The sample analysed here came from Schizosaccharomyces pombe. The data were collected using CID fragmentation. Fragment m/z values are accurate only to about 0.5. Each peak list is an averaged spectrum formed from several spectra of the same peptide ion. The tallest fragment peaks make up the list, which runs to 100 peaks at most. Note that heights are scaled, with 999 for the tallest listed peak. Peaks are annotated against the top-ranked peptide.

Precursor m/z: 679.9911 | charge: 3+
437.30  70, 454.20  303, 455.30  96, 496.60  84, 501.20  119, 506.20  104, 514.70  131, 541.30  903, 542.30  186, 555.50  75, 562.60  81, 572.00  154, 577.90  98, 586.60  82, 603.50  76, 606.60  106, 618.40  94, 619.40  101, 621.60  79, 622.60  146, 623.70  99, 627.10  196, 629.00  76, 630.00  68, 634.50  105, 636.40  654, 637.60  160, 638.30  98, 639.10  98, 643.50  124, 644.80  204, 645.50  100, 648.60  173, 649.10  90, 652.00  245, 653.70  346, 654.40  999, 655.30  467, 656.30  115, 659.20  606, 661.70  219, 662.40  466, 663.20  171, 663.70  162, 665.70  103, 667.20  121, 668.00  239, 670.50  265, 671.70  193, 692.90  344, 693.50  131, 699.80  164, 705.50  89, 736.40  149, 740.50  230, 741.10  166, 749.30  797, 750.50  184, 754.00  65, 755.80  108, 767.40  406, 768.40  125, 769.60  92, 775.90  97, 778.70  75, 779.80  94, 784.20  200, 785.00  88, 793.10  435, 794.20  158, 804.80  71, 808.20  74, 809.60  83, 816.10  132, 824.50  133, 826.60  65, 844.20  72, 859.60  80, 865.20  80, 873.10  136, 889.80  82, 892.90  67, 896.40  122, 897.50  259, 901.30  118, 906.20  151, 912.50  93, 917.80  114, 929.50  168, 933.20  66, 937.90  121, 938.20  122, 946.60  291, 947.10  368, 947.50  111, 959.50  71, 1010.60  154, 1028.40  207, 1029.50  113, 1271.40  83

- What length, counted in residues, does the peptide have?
  17 residues long.

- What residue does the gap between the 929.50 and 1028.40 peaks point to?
  The distance between the peaks is 98.90, which fits the residue mass of valine (V), 99.07.

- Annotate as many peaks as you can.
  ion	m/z
y3+	454.20
y4+	541.30
y5+	654.40
y6+	767.40
y7+	896.40
y8+	1010.60
y9++	555.50
b8+	929.50
b9+	1028.40
b9++	514.70
b10++	572.00
b11+	1271.40
b11++	636.40
b12++	692.90
b13++	749.30
b14++	793.10
b15++	873.10
b16++	946.60
y3-NH3+	437.30
y3+ M+1	455.30
y4+ M+1	542.30
y5+ M+1	655.30
y6+ M+1	768.40
b9+ M+1	1029.50

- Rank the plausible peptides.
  {"ASDEHFEIVNEILSC[Carbamidomethyl]FK": "99%"}

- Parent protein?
  Probable prephenate dehydrogenase [NADP(+)] (tyr1, O60078), residues 142 to 158.